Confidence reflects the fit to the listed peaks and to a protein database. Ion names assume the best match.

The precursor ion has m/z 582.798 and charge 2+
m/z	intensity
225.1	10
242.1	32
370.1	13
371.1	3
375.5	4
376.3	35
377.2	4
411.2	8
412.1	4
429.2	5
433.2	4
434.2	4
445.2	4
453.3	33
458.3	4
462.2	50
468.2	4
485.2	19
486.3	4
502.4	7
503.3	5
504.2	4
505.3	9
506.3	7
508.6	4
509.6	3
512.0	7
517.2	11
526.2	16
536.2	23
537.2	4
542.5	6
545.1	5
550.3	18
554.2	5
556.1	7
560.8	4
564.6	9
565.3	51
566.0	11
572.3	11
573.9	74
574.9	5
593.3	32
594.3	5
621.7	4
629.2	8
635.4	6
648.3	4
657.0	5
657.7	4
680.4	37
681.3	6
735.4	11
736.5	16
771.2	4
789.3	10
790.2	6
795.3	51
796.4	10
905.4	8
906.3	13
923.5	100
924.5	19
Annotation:
y6+: 923.5
precursor-H2O++: 573.9
y5+: 795.3
y6++: 462.2
y4+: 680.4
y1+: 376.3
y3+: 593.3
b2+: 242.1
y2+: 536.2
b4+: 485.2
y6+ iso1: 924.5
y7++: 526.2
y6-NH3+: 906.3
b3+: 370.1
b5+: 572.3
y7-H2O++: 517.2
y5+ iso1: 796.4
b7+: 789.3
b2-NH3+: 225.1
b6+: 629.2
y6-H2O+: 905.4
b7+ iso1: 790.2
y4+ iso1: 681.3
y3+ iso1: 594.3
b5-H2O+: 554.2
b4-NH3+: 468.2
y2+ iso1: 537.2
y1+ iso1: 377.2
b4+ iso1: 486.3
b7-H2O+: 771.2
b3+ iso1: 371.1
Candidates, best first:
* IQQDSGC(cam)K(tmt) | high
Modifications: carbamidomethylation on C7 and a TMT 6/10/11-plex tag on K8
Chemical formula: C44[13C]4H82N13[15N]O17S
Monoisotopic mass: 1163.5808 Da
Matched intensity: 69%
Backbone bonds with an ion: 7 of 7
Species: Homo sapiens
Order not fixed by the main ion series: none

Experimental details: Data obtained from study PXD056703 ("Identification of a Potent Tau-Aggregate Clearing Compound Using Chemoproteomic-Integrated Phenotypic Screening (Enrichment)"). The sample comes from Homo sapiens. Experimental condition: strain: SH-SY5Y; material: cell lysate; extract: streptavidin enrichment of probe-labelled proteins. Digestion of the proteins employed trypsin. Mass spectrometer Orbitrap Fusion Lumos, fragmentation CID. MS2 resolution: low (0.5 m/z tolerance).